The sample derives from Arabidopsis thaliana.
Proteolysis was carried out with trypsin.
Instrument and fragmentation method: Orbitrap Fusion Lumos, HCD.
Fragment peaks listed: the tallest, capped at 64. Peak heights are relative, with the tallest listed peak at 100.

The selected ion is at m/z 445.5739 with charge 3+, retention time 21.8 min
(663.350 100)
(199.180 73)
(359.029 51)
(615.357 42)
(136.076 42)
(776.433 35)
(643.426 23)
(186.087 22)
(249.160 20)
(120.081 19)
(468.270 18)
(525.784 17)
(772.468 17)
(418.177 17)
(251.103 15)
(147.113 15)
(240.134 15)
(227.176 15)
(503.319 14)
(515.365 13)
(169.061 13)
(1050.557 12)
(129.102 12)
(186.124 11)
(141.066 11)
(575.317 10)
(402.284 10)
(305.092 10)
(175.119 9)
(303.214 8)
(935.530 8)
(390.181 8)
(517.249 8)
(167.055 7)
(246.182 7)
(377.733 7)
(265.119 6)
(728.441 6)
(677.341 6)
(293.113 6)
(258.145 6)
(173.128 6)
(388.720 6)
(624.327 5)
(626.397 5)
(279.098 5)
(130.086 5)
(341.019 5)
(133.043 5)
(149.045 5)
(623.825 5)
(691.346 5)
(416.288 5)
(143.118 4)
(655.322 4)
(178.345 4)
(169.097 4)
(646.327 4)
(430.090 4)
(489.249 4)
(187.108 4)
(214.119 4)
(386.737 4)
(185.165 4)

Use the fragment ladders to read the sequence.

For the precursor at m/z 445.5739 in charge state 3+, the neutral mass is 1333.700 Da.

From a start of water plus a proton (19.018), the y ions read from the C-terminal end:
y1 147.113: +128.095 = K
y2 303.214: +156.101 = R
y3 402.284: +99.070 = V
y4 515.365: +113.081 = L/I
y5 643.426: +128.061 = Q
y6 772.468: +129.042 = E
y7 935.530: +163.062 = Y
y8 1050.557: +115.027 = D
The gap from the last y ion to the whole peptide (MH+) is 284.15, which corresponds to possibly Q + R

So far the sequence reads <284.15>DYEQLVRK, with masses in place of the unread parts. L = Leu or Ile.

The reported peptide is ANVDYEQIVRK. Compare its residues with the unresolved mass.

284.15: ANV, 284.148 by calculation
The whole peptide comes to 1333.699 Da, against 1333.700 measured.

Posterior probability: 99%
Matched peaks:
m/z 129.102: y1-H2O
m/z 130.086: y1-NH3
m/z 136.076: imm Y
m/z 147.113: y1
m/z 169.061: b2-NH3
m/z 186.087: b2
m/z 303.214: y2
m/z 377.733: y6-H2O++
m/z 386.737: y6++
m/z 402.284: y3
m/z 468.270: y7++
m/z 515.365: y4
m/z 525.784: y8++
m/z 575.317: y9++
m/z 623.825: y10-NH3++
m/z 624.327: y10-NH3++ 13C
m/z 626.397: y5-NH3
m/z 643.426: y5
m/z 772.468: y6
m/z 935.530: y7
m/z 1050.557: y8
Likely co-fragmented peptide: IIC[Carbamidomethyl]SGLVK (2+, m/z 445.26): b2 227.176, y2 246.182, y4 416.288, y5 503.319, y6 663.350, y7 776.433